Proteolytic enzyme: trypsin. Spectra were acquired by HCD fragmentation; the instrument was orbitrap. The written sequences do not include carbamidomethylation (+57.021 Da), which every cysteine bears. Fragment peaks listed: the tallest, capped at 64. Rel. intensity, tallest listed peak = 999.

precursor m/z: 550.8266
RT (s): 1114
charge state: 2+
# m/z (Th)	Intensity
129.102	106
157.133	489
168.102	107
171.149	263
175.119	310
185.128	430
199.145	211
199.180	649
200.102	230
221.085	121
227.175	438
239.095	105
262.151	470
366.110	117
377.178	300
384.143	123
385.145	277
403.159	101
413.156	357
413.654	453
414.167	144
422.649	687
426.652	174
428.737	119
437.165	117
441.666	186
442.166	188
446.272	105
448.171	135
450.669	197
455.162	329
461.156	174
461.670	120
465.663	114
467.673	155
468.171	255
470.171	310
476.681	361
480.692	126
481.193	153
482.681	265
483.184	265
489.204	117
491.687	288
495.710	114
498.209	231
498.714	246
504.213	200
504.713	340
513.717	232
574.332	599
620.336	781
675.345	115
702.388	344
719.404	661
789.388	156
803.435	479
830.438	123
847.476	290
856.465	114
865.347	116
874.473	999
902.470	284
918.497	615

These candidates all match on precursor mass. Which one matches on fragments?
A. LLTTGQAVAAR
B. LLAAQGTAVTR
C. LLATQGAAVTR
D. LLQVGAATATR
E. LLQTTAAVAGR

Candidate C.

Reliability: high, 99%
Peak identities: 175.119 y1, 199.180 a2, 200.102 internal-GAA, 227.175 b2, 428.737 y9-H2O(2+), 446.272 y4, 574.332 y6, 702.388 y7, 803.435 y8, 856.465 y9-H2O, 874.473 y9